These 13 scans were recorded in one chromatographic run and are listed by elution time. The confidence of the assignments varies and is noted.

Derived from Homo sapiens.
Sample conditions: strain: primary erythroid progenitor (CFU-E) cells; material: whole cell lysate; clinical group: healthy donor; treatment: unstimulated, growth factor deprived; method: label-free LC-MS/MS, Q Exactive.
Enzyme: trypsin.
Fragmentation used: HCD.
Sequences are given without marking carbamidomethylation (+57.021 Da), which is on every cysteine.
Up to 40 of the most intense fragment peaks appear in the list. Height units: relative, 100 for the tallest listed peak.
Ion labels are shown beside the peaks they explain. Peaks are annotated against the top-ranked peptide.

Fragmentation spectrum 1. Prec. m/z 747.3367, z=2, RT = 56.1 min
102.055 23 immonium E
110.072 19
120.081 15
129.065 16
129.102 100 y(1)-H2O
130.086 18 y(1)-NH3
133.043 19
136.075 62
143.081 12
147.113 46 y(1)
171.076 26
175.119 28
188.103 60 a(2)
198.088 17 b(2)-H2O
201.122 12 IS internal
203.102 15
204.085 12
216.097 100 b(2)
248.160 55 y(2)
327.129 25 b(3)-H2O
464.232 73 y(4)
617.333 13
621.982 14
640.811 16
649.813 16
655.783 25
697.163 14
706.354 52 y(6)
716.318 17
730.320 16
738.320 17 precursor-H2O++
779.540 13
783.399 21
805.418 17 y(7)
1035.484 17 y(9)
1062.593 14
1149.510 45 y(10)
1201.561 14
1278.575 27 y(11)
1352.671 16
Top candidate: NTENN(+0.98)DVEISETK
Match probability: 95%
Monoisotopic mass: 1492.6529 Da | Backbone bonds with an ion: 8 of 12 | Observed mass: 1492.659 Da

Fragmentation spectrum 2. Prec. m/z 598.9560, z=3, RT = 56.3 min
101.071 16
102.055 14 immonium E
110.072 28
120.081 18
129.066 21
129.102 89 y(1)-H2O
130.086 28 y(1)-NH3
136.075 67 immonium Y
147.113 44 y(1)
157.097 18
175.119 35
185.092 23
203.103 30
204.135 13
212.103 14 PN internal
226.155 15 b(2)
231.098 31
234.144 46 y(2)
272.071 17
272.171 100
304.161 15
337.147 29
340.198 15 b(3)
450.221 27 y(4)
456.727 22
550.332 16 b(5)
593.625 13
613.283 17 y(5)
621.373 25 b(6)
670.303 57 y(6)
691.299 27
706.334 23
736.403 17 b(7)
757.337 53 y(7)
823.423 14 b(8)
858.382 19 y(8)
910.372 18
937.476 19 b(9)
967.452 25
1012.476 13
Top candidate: KPNPLAN(+0.98)SNTSGYSESK
Match probability: 95%
Monoisotopic mass: 1793.8432 Da | Backbone bonds with an ion: 13 of 16 | Observed mass: 1793.846 Da

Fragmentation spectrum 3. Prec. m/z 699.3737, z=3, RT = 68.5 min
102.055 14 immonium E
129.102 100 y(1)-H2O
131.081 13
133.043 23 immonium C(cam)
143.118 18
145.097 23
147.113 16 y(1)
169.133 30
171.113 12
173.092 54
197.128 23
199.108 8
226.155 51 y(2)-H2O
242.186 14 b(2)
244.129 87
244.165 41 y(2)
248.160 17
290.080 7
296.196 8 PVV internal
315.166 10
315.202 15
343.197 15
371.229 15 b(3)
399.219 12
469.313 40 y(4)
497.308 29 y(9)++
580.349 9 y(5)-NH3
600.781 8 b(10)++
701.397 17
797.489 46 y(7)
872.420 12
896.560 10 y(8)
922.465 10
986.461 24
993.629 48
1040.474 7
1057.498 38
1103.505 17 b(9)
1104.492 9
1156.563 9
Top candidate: IKELN(+0.98)NTCEPVVTQPKPK
Match probability: 65%
Other contenders: IKELNN(+0.98)TCEPVVTQPKPK 25%
The site of the modification is ambiguous.
Observed mass: 2095.099 Da
Further peaks fit a co-eluting peptide: TAAVANSM(+15.99)NYLTK, 2+, precursor 700.35. Ions: b(2) 173.092, b(3) 244.129, y(2) 248.160, b(4) 343.197, y(7) 872.420, y(8) 986.461, y(9) 1057.498, y(10) 1156.563

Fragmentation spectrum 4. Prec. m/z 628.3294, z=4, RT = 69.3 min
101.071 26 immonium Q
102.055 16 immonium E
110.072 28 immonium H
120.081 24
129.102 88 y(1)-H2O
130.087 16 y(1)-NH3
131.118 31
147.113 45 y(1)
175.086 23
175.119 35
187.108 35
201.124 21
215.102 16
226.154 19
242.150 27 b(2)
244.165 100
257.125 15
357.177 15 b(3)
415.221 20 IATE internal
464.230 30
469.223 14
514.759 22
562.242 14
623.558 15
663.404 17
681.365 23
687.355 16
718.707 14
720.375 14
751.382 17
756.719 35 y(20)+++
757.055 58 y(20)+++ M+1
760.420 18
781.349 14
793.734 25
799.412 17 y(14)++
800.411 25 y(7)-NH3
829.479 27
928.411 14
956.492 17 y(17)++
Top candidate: LQDLQGEKDALHSEKQQIATEK with an M+1 precursor
Match probability: 60%
Observed mass: 2509.288 Da (M+1 peak)

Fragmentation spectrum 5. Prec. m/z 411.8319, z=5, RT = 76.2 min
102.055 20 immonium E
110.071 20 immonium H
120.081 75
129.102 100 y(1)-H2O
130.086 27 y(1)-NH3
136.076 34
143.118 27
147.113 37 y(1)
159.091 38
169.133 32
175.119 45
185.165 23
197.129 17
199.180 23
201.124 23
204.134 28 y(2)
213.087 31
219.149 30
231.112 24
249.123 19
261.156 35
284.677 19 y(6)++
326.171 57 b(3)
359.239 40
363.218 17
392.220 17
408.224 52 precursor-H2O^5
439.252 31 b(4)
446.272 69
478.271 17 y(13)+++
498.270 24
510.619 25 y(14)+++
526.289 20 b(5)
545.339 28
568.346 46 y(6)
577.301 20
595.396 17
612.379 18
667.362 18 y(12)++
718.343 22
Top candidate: LPDLSPVENKEHKPGPIGK
Match probability: 90%
Monoisotopic mass: 2054.1160 Da | Backbone bonds with an ion: 8 of 18 | Observed mass: 2054.123 Da

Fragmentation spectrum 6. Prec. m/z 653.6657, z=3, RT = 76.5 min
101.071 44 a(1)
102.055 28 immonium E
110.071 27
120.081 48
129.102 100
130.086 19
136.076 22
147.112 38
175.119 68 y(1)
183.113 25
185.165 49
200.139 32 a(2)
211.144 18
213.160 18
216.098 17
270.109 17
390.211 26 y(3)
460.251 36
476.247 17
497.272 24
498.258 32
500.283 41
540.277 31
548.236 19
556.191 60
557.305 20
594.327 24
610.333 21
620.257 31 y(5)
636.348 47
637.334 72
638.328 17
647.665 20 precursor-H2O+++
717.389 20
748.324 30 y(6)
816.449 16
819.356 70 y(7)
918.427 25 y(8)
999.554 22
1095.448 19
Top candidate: QVEDLKSQLVAQDDSQR
Match probability: 90%
Monoisotopic mass: 1957.9705 Da | Backbone bonds with an ion: 6 of 16 | Observed mass: 1957.975 Da

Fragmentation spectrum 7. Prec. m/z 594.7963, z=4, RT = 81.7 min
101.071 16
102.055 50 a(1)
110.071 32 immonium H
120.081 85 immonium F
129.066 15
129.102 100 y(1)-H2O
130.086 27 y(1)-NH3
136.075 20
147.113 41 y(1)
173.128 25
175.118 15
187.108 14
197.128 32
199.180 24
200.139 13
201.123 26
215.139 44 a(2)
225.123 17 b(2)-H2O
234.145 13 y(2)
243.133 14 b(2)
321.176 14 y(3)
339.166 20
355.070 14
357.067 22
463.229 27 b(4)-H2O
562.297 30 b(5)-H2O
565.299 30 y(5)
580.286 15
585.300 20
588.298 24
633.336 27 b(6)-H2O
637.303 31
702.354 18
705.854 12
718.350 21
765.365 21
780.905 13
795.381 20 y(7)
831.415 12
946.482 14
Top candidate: ELTHVASENETELKTEPFSSK
Match probability: 90%
Monoisotopic mass: 2375.1492 Da | Backbone bonds with an ion: 6 of 20 | Observed mass: 2375.156 Da

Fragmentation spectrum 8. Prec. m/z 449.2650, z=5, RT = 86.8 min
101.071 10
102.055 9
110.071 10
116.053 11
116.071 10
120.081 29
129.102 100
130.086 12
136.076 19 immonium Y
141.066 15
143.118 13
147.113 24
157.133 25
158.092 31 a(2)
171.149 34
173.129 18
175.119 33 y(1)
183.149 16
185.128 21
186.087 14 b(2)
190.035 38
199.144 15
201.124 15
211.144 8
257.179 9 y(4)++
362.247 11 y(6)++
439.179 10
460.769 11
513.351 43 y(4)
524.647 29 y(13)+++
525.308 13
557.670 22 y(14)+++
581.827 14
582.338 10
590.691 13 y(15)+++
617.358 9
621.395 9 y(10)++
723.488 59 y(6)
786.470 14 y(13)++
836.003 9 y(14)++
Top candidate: NASTVVVSDKYNLKPIPLKR
Match probability: 90%
Monoisotopic mass: 2241.2845 Da | Backbone bonds with an ion: 8 of 19 | Observed mass: 2241.289 Da

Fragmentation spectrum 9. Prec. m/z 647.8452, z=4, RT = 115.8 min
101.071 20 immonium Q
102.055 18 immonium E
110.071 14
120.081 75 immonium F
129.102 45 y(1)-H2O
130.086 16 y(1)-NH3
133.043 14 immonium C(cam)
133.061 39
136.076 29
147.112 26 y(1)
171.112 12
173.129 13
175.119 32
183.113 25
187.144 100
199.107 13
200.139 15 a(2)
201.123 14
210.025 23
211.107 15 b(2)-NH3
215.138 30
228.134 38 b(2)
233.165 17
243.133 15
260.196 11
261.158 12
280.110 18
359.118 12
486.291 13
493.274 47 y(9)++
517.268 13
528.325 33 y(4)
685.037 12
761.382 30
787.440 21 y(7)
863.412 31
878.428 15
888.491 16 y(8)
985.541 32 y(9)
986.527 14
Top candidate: LNCFLEQDLKLDIPTGTTPQRK with an M+1 precursor
Match probability: 90%
Monoisotopic mass: 2586.3476 Da | Backbone bonds with an ion: 6 of 21 | Observed mass: 2587.352 Da (M+1 peak)

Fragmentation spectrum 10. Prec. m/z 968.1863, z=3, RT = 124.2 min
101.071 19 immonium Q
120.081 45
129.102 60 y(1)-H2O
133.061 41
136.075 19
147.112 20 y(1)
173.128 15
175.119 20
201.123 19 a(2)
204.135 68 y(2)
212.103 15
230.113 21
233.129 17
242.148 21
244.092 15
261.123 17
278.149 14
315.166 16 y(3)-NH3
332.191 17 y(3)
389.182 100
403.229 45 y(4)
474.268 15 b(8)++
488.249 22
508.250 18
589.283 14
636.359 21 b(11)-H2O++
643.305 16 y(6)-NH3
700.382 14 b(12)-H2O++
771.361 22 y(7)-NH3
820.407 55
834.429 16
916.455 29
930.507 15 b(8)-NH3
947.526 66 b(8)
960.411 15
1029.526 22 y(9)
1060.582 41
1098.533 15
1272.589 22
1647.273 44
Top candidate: EVLHNQLLLQTQLVDQLQQQEAQGK with an M+1 precursor
Match probability: 85%
Monoisotopic mass: 2900.5356 Da | Backbone bonds with an ion: 6 of 24 | Observed mass: 2901.537 Da (M+1 peak)

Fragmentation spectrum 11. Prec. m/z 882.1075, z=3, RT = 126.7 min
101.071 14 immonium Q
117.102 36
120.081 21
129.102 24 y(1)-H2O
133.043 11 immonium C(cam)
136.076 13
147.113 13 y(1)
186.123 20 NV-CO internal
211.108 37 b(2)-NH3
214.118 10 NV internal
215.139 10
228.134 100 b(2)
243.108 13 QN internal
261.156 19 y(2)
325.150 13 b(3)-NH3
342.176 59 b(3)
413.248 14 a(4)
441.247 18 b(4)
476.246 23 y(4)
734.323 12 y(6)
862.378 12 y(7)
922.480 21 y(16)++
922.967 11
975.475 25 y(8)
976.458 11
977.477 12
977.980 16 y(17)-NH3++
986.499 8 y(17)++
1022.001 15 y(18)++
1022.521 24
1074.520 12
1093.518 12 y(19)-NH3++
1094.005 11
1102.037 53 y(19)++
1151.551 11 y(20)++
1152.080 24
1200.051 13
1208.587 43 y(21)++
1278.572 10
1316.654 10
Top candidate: VQNVCAQGEDILNKVLQEESQNK with an M+1 precursor
Match probability: 90%
Monoisotopic mass: 2642.2970 Da | Backbone bonds with an ion: 12 of 22 | Observed mass: 2643.301 Da (M+1 peak)

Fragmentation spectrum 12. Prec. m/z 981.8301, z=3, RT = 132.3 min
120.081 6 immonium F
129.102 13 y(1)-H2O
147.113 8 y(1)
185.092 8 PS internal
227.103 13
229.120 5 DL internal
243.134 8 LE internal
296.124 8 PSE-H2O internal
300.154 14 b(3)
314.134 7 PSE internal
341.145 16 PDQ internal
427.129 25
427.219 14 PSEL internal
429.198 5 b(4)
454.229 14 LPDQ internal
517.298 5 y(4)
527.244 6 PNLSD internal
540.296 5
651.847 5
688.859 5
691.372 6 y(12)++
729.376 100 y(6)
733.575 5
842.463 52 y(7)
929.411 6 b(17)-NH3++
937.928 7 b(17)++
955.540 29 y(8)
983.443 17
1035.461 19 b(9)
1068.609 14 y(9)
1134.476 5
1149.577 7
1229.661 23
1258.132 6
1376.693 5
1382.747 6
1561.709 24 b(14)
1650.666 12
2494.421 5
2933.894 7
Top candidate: ADLESESFRPNLSDPSELLLPDQIEK with an M+1 precursor
Match probability: 90%
Monoisotopic mass: 2941.4557 Da | Backbone bonds with an ion: 10 of 25 | Observed mass: 2942.468 Da (M+1 peak)

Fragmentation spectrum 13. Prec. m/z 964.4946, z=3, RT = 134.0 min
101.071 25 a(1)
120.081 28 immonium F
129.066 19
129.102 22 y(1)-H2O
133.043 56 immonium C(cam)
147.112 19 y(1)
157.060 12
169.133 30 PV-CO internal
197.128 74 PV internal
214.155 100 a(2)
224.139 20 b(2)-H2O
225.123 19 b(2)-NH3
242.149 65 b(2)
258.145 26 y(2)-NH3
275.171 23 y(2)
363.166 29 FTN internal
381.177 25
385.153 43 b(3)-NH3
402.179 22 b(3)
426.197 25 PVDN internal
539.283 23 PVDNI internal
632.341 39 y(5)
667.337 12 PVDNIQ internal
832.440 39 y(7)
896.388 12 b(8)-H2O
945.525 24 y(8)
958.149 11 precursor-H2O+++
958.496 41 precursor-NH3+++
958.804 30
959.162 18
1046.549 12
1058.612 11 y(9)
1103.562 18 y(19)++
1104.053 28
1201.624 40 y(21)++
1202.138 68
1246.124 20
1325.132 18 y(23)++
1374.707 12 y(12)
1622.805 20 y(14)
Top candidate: QLCSPVDNIQIFTNDSLLTVNKDQK with an M+1 precursor
Match probability: 90%
Monoisotopic mass: 2889.4542 Da | Backbone bonds with an ion: 12 of 24 | Observed mass: 2890.462 Da (M+1 peak)